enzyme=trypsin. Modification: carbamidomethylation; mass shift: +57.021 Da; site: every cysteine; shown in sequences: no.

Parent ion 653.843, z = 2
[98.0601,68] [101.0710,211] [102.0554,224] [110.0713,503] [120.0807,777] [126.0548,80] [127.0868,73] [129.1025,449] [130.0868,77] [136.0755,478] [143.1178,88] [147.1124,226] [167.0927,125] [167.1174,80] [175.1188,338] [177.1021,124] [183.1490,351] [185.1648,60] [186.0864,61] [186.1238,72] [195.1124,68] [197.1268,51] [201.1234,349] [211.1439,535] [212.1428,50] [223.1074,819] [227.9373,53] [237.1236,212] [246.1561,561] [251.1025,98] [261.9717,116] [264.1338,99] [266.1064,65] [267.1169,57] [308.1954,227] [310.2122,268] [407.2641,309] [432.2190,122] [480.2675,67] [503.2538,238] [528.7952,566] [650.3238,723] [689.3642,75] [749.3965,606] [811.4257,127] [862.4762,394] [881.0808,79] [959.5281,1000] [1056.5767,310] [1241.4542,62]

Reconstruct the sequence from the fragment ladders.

Neutral precursor mass: 1305.671 Da, from m/z 653.843 at charge 2+.

The y ladder begins at 19.018 (water plus a proton) and is read from the C-terminus:
y1 175.1188: +156.1010 = R
y2 246.1561: +71.0373 = A
y ion 432.2190: +186.0629 = a gap, perhaps W, or A + D, or E + G
y ion 503.2538: +71.0348 = A
y ion 650.3238: +147.0700 = F
y ion 749.3965: +99.0727 = V
y ion 862.4762: +113.0797 = L/I
y ion 959.5281: +97.0519 = P
y ion 1056.5767: +97.0486 = P
From the last y ion to the intact peptide (MH+): 250.10 = a gap, perhaps S + Y

Reading, N- to C-terminus: [250.10 Da]PPLVFA[186.0629 Da]AR (unresolved stretches are given as masses). Mass does not tell L from I, so L stands for either.

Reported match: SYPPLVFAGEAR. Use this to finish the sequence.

SY weighs 250.095, for the gap of 250.10.
GE weighs 186.064, for the gap of 186.0629.
Calculated mass 1305.672 Da; observed 1305.671 Da.

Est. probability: 0.99
Fragment ions:
102.0554: imm. E
120.0807: imm. F
136.0755: imm. Y
167.1174: PP-CO internal
175.1188: y1
183.1490: PL-CO internal
195.1124: PP internal
211.1439: PL internal
223.1074: a2
246.1561: y2
251.1025: b2
308.1954: PPL internal
310.2122: PLV internal
407.2641: PPLV internal
432.2190: y4
480.2675: y9^2
503.2538: y5
528.7952: y10^2
650.3238: y6
749.3965: y7
862.4762: y8
959.5281: y9
1056.5767: y10